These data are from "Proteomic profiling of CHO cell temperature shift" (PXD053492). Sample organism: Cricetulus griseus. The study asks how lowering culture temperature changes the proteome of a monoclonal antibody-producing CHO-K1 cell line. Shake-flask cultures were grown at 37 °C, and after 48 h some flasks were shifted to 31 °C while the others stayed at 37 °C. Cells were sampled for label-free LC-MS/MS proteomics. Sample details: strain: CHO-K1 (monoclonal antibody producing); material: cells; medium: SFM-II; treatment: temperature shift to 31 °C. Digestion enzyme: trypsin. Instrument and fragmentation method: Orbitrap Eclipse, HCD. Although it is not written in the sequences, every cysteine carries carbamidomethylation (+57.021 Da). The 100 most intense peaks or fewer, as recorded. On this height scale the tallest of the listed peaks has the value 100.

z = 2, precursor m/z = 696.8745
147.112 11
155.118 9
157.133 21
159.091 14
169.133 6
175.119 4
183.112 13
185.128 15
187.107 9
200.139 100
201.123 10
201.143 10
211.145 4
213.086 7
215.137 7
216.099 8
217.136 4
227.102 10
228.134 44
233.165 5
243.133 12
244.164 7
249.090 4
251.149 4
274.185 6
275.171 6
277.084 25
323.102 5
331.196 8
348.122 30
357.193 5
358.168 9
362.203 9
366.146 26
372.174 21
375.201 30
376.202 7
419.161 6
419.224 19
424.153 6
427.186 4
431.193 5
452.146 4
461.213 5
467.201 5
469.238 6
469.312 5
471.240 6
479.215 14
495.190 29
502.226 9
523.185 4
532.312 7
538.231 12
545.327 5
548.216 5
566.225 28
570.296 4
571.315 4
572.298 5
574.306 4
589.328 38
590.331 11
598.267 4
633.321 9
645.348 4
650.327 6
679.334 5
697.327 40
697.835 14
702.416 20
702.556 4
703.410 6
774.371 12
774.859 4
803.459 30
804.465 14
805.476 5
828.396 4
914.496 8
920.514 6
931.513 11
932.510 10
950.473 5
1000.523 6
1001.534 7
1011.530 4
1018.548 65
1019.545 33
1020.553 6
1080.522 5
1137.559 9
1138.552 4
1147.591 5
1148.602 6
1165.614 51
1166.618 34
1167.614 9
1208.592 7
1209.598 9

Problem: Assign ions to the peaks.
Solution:
- 147.112: y1 +K
- 275.171: y2 +Q
- 362.203: y3 +S
- 419.224: y4 +G
- 532.312: y5 +L
- 589.328: y6 +G
- 702.416: y7 +L
- 803.459: y8 +T
- 931.513: y9 +Q
- 1018.548: y10 +S
- 1165.614: y11 +F
- 228.134: b2 +NL
- 375.201: b3 +F
- 571.315: y6-18
- 572.298: y6-17
- 914.496: y9-17
- 574.306: y11-18^2+
- 357.193: b3-18
- 200.139: a2
- 215.137: internal TL
- 216.099: internal SQ
- 201.143: a2 isotope
- 376.202: b3 isotope
- 590.331: y6 isotope
- 804.465: y8 isotope
- 805.476: y8 2nd isotope
- 932.510: y9 isotope
- 1019.545: y10 isotope
- 1020.553: y10 2nd isotope
- 1166.618: y11 isotope
- 1167.614: y11 2nd isotope

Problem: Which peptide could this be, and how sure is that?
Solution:
#1 NLFSQTLGLGSQK [99%]

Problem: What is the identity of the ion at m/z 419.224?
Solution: At m/z 419.224 the ion is y4, which denotes the last 4 residues (GSQK), charge 1+.

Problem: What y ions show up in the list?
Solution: y1, y2, y3, y4, y5, y6, y7, y8, y9, y10 and y11.